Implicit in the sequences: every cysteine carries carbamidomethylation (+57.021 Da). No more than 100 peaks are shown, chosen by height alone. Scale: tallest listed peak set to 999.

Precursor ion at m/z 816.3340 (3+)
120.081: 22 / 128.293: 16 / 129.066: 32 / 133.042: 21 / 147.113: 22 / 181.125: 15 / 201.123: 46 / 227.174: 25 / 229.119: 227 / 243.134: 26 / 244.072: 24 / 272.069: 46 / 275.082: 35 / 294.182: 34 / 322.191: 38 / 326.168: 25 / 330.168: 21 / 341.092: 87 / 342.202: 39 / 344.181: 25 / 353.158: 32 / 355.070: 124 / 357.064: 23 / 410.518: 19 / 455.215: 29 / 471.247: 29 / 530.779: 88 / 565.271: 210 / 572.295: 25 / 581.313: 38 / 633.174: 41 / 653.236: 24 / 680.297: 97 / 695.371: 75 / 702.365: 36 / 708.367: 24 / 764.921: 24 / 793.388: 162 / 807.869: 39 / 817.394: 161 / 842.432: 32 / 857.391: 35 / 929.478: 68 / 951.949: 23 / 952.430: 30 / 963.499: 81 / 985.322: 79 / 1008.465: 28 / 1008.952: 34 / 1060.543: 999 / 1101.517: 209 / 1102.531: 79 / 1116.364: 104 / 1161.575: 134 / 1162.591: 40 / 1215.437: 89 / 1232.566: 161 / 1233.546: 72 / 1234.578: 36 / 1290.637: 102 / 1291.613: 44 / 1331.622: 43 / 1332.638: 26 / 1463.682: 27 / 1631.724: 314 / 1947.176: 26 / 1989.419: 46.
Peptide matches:
  [Gln->pyro-Glu]-QCCNSTGGHMVMGDSFNSSLFK - confident
Modified residues: cyclisation to pyroglutamate on the N-terminus | Chemical formula: C100H151N29O35S4 | Calculated monoisotopic mass: 2445.9810 Da | Error: -0.3 ppm | Intensity explained: 23%
Peak identities:
- 1101.517: y10
- 1232.566: y11
- 1116.364: b10
- 1215.437: b11
- 985.322: b9
- 695.371: y6
- 929.478: y8
- 272.069: b2
- 1331.622: y12
- 633.174: b5
- 857.391: y16^2
- 294.182: y2
- 353.158: int TGGH
- 842.432: y7
- 1008.465: y19^2
- 244.072: a2
- 147.113: y1
- 120.081: Imm-F
- 133.042: Imm-C(cam)

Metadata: The study's record names Spodoptera frugiperda and Trichoplusia ni. Sample details: strain: High Five; material: cells; extract: tryptic peptides, high pH reversed-phase prefractionated; method: MaxQuant Andromeda peak list, HCD FTMS. Protein digestion was performed with trypsin. Multiply charged fragments may be listed at their singly charged m/z, since the data were charge-deconvoluted.